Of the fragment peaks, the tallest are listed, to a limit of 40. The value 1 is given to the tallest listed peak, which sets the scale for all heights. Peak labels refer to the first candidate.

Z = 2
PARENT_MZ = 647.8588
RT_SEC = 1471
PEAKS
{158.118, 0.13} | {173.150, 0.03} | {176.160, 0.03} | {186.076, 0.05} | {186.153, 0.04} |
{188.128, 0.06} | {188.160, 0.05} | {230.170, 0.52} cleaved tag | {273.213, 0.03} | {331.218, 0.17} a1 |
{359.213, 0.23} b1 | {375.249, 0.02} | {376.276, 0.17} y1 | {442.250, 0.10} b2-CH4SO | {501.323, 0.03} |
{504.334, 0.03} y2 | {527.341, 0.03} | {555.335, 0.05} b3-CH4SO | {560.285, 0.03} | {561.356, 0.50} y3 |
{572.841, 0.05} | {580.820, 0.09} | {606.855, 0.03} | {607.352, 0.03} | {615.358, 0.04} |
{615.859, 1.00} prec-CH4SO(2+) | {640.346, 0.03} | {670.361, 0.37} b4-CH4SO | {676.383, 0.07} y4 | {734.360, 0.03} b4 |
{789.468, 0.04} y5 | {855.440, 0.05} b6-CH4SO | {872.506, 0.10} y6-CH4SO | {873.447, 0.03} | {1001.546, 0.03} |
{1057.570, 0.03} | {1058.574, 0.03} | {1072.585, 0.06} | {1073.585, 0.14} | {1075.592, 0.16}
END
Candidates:
- (+229.16)-EM(+15.99)LN(+0.98)GQK(+229.16): 99%
PTMs: a TMT 6/10/11-plex tag on the N-terminus, oxidation on M2, deamidation on N4 and a TMT 6/10/11-plex tag on K7 | Matched intensity: 73% | Backbone bonds with an ion: 6 of 6 | From protein: Glycerol-3-phosphate dehydrogenase [NAD(+)], cytoplasmic (Gpd1, P13707) | Taxon: Mus musculus | Neutral mass: 1293.703 Da | Stretches of unproven order: none

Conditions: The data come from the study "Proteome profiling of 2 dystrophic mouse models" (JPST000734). Derived from Mus musculus. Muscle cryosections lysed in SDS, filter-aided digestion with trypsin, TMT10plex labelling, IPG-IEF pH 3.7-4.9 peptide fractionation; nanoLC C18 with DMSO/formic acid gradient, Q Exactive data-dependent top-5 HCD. The sample: strain: C57BL/6 background; material: tibialis anterior muscle; health: mixed: healthy and Duchenne muscular dystrophy models; time: 16 weeks of age; multiplexed genotypes: wild type, mdx, mdx52 (3 mice each); fraction: IEF fraction 34. Digest: trypsin. The peptide ions were fragmented by HCD; the mass spectrometer was Q Exactive.